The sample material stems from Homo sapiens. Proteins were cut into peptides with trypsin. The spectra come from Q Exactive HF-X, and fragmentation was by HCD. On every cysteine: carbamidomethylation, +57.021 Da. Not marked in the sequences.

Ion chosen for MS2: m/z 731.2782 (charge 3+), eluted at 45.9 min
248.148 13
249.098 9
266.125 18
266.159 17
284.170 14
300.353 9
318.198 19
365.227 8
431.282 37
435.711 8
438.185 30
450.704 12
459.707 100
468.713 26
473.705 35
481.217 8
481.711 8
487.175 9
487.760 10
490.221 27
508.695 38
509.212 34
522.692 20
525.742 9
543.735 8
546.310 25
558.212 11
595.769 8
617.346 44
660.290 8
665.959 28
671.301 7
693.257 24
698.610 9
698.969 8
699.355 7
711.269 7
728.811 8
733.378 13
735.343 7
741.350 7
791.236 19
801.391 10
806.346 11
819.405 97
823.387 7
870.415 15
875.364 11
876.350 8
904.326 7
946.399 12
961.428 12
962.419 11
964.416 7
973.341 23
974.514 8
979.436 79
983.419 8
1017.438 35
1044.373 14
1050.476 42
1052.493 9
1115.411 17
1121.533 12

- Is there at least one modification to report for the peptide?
  Yes. Modification entry: phosphorylation on S5, phosphorylation on S8 and a heavy SILAC label on R18.

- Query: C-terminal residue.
  R, arginine.

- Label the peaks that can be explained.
  318.198 = y2 +HR[Label:13C(6)] | 431.282 = y3 +L | 546.310 = y4 +D | 617.346 = y5 +A | 819.405 = y7 +SD | 979.436 = y8 +C | 490.221 = y8^2+ | 1050.476 = y9 +A | 525.742 = y9^2+ | 266.125 = b2 +HQ | 509.212 = b4 +QD | 791.236 = b6 +S[Phospho]D | 904.326 = b7 +L | 801.391 = y7-18 | 961.428 = y8-18 | 962.419 = y8-17 | 481.217 = y8-18^2+ | 481.711 = y8-17^2+ | 595.769 = y11-98^2+ | 249.098 = b2-17 | 693.257 = b6-98 | 806.346 = b7-98 | 973.341 = b8-98 | 487.175 = b8-98^2+ | 1044.373 = b9-98 | 522.692 = b9-98^2+ | 1115.411 = b10-98 | 558.212 = b10-98^2+

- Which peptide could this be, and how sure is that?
  HQQDS[Phospho]DLS[Phospho]AACSDADLHR[Label:13C(6)] [high, 99%]

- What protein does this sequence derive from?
  Ubiquitin carboxyl-terminal hydrolase 42 (USP42, Q9H9J4), residues 1215 to 1232.